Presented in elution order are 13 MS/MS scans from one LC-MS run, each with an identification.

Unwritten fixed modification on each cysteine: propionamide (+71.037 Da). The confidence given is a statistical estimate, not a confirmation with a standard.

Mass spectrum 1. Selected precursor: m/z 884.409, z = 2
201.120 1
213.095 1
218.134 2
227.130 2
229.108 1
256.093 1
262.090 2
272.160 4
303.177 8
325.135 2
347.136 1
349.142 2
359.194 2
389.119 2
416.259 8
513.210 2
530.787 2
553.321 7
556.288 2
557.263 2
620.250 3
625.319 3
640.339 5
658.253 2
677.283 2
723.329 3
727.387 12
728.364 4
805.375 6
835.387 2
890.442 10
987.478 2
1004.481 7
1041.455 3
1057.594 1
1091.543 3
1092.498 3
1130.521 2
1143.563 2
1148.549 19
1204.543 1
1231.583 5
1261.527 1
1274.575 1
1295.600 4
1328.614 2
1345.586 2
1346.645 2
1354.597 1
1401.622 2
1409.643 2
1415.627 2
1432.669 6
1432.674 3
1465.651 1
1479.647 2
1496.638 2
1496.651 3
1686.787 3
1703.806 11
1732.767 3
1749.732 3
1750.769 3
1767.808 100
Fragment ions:
y2 +QR 303.177
y3 +L 416.259
y4 +H 553.321
y6 +SS 727.387
y7 +Y 890.442
y8 +N 1004.481
y9 +S 1091.543
y10 +G 1148.549
y11 +M(ox) 1295.600
y12 +N 1409.643
y13 +S 1496.651
y14++ +L 805.375
b3 +SAL 272.160
b4 +S 359.194
b7 +NM(ox)G 677.283
b14 1465.651
y8-NH3 987.478
y10-H2O 1130.521
y11-CH4SO 1231.583
y13-NH3 1479.647
precursor 1767.808
Top candidate: SALSNM(ox)GSNYSSHLQR [very high]

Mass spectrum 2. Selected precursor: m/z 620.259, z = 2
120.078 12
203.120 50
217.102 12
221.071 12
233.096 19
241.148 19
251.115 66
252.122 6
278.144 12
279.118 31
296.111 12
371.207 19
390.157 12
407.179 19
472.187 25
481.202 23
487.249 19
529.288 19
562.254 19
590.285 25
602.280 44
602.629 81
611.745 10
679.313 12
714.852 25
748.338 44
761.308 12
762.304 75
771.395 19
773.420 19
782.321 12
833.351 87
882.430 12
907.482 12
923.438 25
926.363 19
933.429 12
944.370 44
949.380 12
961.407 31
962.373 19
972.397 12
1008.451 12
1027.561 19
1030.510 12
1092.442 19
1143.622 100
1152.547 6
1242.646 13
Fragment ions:
y6 762.304
y7 +A 833.351
y8 +Q 961.407
y8++ 481.202
y9 +M 1092.442
b2 +FM 279.118
b3 +Q 407.179
y8-NH3 944.370
precursor-NH3++ 611.745
Imm-F 120.078
Top candidate: FMQASEDHM(ox)K [high]

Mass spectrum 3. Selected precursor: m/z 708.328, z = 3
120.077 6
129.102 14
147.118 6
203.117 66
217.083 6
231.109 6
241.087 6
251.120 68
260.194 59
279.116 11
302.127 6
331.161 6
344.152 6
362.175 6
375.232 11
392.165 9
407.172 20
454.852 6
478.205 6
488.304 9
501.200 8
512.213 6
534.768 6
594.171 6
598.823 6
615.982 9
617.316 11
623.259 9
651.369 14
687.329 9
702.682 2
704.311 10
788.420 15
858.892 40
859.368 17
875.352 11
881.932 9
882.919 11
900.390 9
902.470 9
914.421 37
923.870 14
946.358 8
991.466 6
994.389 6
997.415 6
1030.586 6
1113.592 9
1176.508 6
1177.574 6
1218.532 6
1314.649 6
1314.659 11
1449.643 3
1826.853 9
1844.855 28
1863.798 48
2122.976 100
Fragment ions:
y2 +LK 260.194
y4 +LD 488.304
y5 +Y 651.369
y6 +H 788.420
y7 +N 902.470
y8 +K 1030.586
y9 +M(ox) 1177.574
y10 +H 1314.659
y14++ 858.892
y15 +Q 1844.855
b2 +FM 279.116
b3 +Q 407.172
b4 +A 478.205
b8 946.358
b15 1863.798
y1-H2O 129.102
y9-CH4SO 1113.592
y15-H2O 1826.853
y15-NH3++ 914.421
b15-NH3++ 923.870
a2 251.120
int. SE 217.083
Imm-F 120.077
Top candidate: FMQASEDHM(ox)KNHYLDLK [very high]

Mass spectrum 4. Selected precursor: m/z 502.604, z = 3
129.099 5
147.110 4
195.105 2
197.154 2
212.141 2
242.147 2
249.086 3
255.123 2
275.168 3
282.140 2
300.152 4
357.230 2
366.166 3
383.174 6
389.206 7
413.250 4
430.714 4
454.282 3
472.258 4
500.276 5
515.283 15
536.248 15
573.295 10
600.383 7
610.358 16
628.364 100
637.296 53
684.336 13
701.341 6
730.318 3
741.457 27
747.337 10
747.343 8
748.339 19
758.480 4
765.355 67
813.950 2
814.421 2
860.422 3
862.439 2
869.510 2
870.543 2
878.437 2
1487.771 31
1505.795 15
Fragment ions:
y1 +K 147.110
y3 +GA 275.168
y5 +M(ox)N 536.248
y6 +T 637.296
y7 +Q 765.355
y7++ 383.174
y8 +I 878.437
b5 515.283
b6 +L 628.364
b7 +I 741.457
b8 +Q 869.510
y6-CH4SO 573.295
y7-H2O 747.343
y7-NH3 748.339
y8-H2O 860.422
y8-H2O++ 430.714
b6-H2O 610.358
precursor 1505.795
int. IQ 242.147
int. LGE 300.152
Top candidate: KSLGELIQTM(ox)NGAK [very high]

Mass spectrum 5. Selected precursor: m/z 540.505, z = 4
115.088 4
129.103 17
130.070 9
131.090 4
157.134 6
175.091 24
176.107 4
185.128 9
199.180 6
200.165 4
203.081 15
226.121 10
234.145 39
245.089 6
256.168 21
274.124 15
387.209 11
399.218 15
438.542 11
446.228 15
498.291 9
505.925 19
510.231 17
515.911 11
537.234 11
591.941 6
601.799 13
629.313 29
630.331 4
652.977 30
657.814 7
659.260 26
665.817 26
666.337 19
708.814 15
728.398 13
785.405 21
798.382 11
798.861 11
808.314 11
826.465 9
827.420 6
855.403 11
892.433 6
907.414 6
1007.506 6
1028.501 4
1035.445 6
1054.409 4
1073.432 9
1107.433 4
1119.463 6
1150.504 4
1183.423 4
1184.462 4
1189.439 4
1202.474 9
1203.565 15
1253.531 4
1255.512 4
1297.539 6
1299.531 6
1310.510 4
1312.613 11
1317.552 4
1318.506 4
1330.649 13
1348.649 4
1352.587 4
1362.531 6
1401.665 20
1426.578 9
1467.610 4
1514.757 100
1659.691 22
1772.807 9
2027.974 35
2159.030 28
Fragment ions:
y2 +SK 234.145
y4 +M(ox)E 510.231
y8++ 537.234
y10 +DE 1317.552
y10++ 659.260
y11++ +V 708.814
y13 +DK 1659.691
y14 +I 1772.807
y16+++ +AL 652.977
y17 +A 2027.974
b2 +MA 203.081
b3 +A 274.124
b4 +L 387.209
y1-H2O 129.103
y4-CH4SO 446.228
y10-CH4SO 1253.531
y10-H2O 1299.531
a2 175.091
int. AAL 256.168
Top candidate: MAALIDKVDEERYDM(ox)ESK [very high]

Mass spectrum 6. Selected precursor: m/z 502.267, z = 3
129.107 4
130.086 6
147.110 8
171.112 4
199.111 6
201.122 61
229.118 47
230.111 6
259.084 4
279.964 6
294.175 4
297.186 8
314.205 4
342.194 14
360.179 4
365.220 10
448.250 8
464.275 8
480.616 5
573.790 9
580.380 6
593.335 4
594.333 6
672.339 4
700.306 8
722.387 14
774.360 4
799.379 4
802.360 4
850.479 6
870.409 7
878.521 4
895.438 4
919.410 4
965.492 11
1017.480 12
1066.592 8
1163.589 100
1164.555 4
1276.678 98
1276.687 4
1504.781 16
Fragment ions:
y3 +AFK 365.220
y5 +EV 593.335
y7 +KE 850.479
y8 +D 965.492
y10 +PT 1163.589
y11 +I 1276.678
b2 +DI 229.118
y1-NH3 130.086
y10-NH3++ 573.790
b8-NH3 895.438
a2 201.122
a3 314.205
precursor 1504.781
int. VA 171.112
Top candidate: DIIPTDKEEVAFK [very high]

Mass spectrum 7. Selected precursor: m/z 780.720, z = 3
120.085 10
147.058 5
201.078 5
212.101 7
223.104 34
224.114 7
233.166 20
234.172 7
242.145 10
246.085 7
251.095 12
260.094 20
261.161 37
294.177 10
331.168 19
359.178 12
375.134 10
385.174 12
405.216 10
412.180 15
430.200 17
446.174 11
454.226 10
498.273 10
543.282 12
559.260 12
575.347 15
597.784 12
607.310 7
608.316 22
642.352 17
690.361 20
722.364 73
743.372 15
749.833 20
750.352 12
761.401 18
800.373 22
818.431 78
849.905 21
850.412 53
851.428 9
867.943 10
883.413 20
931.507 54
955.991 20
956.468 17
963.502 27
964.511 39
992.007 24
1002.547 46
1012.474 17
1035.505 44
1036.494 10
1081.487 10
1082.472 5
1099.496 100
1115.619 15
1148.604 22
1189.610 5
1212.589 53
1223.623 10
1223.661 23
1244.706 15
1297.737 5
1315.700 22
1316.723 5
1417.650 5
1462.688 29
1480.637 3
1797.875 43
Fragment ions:
y3++ +TM(ox)R 212.101
y10 1099.496
y13++ +GWR 749.833
y14++ +T 800.373
y15++ +V 849.905
y16 +V 1797.875
y17++ +I 955.991
b3 +SGD 260.094
b5 +VA 430.200
b6 +I 543.282
b7 +V 642.352
y10-H2O 1081.487
y10-NH3 1082.472
b5-H2O 412.180
b12-H2O 1223.661
b16-H2O++ 761.401
Top candidate: SGDVAIVVTGWRPGSGYTNTM(ox)R [high]

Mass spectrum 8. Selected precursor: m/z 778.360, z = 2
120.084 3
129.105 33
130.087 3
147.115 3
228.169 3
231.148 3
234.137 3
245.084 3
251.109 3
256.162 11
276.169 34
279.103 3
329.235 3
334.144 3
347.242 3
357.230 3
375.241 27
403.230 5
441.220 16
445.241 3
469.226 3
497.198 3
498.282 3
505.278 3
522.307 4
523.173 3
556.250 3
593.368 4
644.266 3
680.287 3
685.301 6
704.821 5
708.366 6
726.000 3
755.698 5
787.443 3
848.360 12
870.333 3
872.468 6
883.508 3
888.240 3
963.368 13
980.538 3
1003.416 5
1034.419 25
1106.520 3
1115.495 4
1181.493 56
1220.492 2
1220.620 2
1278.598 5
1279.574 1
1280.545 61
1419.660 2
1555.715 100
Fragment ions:
y1 +K 147.115
y3 +YM 441.220
y4 +D 556.250
y6 +YE 848.360
y7 +D 963.368
y8 +A 1034.419
y9 +F 1181.493
y10 +V 1280.545
y11++ +K 704.821
b2 +FK 276.169
b3 +V 375.241
b4 +F 522.307
b6 +AD 708.366
b9 +YED 1115.495
y1-NH3 130.087
b3-H2O 357.230
b4-NH3 505.278
a3 347.242
precursor 1555.715
int. KV 228.169
Top candidate: FKVFADYEDYMK [very high]

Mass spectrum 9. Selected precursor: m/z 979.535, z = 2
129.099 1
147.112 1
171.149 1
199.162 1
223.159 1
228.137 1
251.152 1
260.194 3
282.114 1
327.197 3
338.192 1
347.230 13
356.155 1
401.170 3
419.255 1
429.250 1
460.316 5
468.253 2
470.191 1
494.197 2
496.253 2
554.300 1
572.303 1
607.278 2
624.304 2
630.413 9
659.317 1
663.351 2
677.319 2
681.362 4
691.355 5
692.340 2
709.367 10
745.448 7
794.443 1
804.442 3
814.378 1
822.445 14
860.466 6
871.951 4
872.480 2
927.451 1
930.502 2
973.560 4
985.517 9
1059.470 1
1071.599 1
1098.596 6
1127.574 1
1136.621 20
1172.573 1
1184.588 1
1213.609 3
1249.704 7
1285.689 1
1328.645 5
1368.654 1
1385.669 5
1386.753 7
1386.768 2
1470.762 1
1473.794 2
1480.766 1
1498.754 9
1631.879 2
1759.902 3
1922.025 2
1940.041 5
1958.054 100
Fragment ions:
y1 +K 147.112
y2 +L 260.194
y3 +S 347.230
y4 +I 460.316
y6 +GL 630.413
y7 +D 745.448
y8 +D 860.466
y9 +I 973.560
y10 +Y 1136.621
y11 +I 1249.704
y12 +H 1386.768
y13 +S 1473.794
y15 +TG 1631.879
y16 +Q 1759.902
b3 +VVQ 327.197
b6 +TGS 572.303
b7 +H 709.367
b8 +I 822.445
b9 +Y 985.517
b10 +I 1098.596
b11 +D 1213.609
b12 +D 1328.645
b13 +G 1385.669
b14 +L 1498.754
y16-NH3++ 871.951
b5-NH3 468.253
b6-H2O 554.300
b7-H2O 691.355
b7-NH3 692.340
b8-H2O 804.442
b13-NH3 1368.654
b14-H2O 1480.766
a2 171.149
a14 1470.762
precursor 1958.054
int. HI 251.152
int. IDDG 401.170
Top candidate: VVQTGSHIYIDDGLISLK [very high]

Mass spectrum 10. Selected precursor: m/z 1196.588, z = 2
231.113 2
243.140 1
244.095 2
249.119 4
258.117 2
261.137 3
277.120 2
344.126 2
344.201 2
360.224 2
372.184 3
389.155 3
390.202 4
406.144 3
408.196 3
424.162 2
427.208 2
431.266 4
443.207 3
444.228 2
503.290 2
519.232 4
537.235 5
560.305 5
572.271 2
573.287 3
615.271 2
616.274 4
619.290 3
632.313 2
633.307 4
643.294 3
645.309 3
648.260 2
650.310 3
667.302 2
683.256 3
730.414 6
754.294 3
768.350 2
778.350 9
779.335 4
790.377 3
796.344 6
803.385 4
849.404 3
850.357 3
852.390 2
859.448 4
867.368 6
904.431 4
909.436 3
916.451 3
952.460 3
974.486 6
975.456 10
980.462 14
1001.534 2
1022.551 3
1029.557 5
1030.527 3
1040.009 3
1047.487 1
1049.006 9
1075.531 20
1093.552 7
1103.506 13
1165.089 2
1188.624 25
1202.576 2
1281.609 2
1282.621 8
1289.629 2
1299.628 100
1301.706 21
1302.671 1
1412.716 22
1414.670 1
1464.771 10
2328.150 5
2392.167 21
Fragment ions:
y5 643.294
y6 +F 790.377
y8 +AN 975.456
y10 +GA 1103.506
y11 +V 1202.576
y12 +P 1299.628
y12++ 650.310
y13 +L 1412.716
b4 444.228
b7 +EFM(ox) 867.368
b8 +I 980.462
b9 +L 1093.552
y12-H2O 1281.609
y12-NH3 1282.621
b4-NH3 427.208
b7-NH3 850.357
b9-H2O 1075.531
a8 952.460
precursor 2392.167
int. EF 277.120
int. FM(ox)I 408.196
int. EFM(ox)I 537.235
Top candidate: LAMQEFM(ox)ILPVGAANFHEAMR [high]

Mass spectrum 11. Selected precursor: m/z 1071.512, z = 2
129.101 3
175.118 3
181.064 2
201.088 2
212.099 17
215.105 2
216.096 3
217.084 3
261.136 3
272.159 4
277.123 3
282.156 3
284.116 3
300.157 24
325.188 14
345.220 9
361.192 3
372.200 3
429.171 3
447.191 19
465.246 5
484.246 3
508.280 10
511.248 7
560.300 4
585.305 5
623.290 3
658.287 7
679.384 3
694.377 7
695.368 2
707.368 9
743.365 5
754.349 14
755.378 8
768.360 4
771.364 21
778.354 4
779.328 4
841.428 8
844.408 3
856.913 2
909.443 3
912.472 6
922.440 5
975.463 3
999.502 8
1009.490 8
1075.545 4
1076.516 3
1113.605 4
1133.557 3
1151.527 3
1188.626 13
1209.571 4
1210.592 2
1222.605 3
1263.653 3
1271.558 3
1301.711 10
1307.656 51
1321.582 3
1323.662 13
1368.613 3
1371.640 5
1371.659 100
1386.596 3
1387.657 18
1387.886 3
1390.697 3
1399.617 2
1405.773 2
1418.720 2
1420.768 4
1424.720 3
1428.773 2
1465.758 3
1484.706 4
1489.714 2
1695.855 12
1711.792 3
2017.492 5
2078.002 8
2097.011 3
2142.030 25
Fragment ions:
y1 +R 175.118
y3 +AV 345.220
y4 +Y 508.280
y5 +W 694.377
y6 +F 841.428
y7 +A 912.472
y8 +S 999.502
y11 +PQM(ox) 1371.659
y14 +PNI 1695.855
b3 +GEI 300.157
b4 +M(ox) 447.191
b6 +PN 658.287
b7 +I 771.364
y10-CH4SO 1210.592
y11-CH4SO 1307.656
b7-CH4SO 707.368
b7-NH3 754.349
a3 272.159
int. PNI 325.188
Top candidate: GEIM(ox)PNIPQM(ox)SAFWYAVR [very high]

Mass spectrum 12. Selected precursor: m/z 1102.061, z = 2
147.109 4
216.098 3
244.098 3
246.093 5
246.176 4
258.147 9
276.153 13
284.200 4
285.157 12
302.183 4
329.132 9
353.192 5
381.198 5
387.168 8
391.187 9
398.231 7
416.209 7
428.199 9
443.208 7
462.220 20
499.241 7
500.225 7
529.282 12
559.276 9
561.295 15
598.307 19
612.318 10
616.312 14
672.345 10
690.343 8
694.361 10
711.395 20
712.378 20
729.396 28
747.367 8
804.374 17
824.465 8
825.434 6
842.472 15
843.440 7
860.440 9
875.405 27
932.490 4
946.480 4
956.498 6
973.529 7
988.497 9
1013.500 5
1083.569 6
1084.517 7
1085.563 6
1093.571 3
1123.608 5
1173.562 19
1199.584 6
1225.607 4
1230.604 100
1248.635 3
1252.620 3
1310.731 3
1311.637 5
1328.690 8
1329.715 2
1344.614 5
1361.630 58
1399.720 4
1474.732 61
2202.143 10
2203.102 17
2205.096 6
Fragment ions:
y2 +EK 276.153
y3 +D 391.187
y4 +A 462.220
y5 +V 561.295
y6 +E 690.343
y7 +N 804.374
y8 +A 875.405
y9 +I 988.497
y11 +AN 1173.562
y12 +G 1230.604
y13 +M 1361.630
y14 +L 1474.732
b3 +LGI 284.200
b5 +NM 529.282
b7 +TV 729.396
b8 +L 842.472
b9 +M 973.529
b13 1328.690
b14 +A 1399.720
y2-H2O 258.147
y10-H2O 1084.517
y13-NH3 1344.614
b6-H2O 612.318
b7-H2O 711.395
b7-NH3 712.378
b8-H2O 824.465
b9-NH3 956.498
b10-NH3 1013.500
b11-H2O 1083.569
precursor 2203.102
int. NM 246.093
int. GIN 285.157
Top candidate: LGINMTVLMGANIANEVADEK [very high]

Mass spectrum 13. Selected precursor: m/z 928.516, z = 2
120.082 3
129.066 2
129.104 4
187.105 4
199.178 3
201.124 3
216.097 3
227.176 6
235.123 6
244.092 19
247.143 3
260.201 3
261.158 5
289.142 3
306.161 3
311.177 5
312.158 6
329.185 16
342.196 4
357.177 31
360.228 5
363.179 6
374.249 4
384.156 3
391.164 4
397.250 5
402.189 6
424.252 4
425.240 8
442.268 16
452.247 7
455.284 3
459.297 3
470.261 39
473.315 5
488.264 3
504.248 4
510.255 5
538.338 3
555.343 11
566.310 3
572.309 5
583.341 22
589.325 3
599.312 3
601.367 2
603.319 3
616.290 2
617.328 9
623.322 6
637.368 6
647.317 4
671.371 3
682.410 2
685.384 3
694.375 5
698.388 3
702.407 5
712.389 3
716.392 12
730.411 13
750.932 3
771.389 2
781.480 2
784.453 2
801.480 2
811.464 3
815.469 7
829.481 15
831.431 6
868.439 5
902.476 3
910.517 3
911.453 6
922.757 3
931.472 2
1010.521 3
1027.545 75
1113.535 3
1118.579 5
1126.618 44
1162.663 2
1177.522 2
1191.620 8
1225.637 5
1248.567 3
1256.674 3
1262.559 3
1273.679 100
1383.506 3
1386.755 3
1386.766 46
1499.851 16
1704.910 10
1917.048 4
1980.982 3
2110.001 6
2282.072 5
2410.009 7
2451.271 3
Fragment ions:
y2 +MR 306.161
y4 +FI 566.310
y5 +Q 694.375
y6 +H 831.431
y8 +VP 1027.545
y9 +V 1126.618
y10 +F 1273.679
y11 +I 1386.766
y12 +L 1499.851
b2 +GA 129.066
b3 +D 244.092
b4 +I 357.177
b5 +L 470.261
b6 +I 583.341
b7 +F 730.411
b8 +V 829.481
b11 +VPH 1162.663
y7-NH3 911.453
y8-NH3 1010.521
y10-NH3 1256.674
y11-NH3++ 685.384
b5-H2O 452.247
b8-H2O 811.464
a3 216.097
a5 442.268
a8 801.480
int. IL 227.176
int. FV 247.143
int. IF 261.158
int. IFV 360.228
int. PHQ 363.179
int. DILI 455.284
int. IFVV 459.297
int. LIFV 473.315
Imm-F 120.082
Top candidate: GADILIFVVPHQFIMR [very high]

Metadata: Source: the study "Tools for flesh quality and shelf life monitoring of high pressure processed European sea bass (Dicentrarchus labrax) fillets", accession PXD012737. Sampled organism(s): Dicentrarchus labrax. The study tests how high pressure processing (600 MPa, 25 °C, 5 min) affects the quality and shelf life of European sea bass fillets stored at 2 °C, compared with unprocessed control fillets. Label-free SWATH-MS proteomics was run on pooled myofibrillar and sarcoplasmic protein extracts from control and processed fillets after short-term and long-term storage. Digest: trypsin. Analysis was carried out on TripleTOF 5600.